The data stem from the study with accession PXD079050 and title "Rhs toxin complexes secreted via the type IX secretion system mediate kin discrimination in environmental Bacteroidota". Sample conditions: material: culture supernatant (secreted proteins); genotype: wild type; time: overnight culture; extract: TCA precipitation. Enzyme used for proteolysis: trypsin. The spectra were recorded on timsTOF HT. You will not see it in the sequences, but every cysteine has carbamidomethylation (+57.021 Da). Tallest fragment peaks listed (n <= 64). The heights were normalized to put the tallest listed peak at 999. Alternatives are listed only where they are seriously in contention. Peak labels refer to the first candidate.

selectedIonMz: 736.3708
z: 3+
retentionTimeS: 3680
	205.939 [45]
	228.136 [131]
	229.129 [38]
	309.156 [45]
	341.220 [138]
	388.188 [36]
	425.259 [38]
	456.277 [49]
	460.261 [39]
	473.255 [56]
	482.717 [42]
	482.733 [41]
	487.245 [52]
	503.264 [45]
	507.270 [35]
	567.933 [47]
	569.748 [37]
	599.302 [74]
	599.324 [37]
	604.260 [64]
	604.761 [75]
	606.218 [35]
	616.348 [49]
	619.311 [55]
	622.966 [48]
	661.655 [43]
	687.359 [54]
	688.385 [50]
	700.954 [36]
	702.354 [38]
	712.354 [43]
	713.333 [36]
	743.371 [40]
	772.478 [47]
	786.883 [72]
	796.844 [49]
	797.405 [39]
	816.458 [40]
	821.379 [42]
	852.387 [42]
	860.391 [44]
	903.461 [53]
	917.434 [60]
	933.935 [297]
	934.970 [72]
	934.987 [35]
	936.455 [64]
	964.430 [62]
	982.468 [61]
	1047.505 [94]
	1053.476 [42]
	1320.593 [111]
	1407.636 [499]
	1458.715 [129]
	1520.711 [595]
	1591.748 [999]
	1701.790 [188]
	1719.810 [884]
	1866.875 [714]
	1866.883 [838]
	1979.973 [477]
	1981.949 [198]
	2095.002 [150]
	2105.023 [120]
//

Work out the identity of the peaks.
503.264: y4
309.156: y5^2 +N
964.430: y8 +MTD
482.717: y8^2
604.260: y11^2 +AGD
1320.593: y12 +L
1407.636: y13 +S
1520.711: y14 +L
1591.748: y15 +A
1719.810: y16 +Q
860.391: y16^2
1866.875: y17 +F
933.935: y17^2
622.966: y17^3
1979.973: y18 +I
1047.505: y19^2 +N
228.136: b2 +LN
341.220: b3 +I
616.348: b5 +FQ
599.302: y5-H2O
1701.790: y16-H2O
599.324: b5-NH3
1458.715: b14-NH3
604.761: y11^2 isotope

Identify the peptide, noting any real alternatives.
LNIFQALSLAGDMTDNGDRR
Confidence: firm, 99%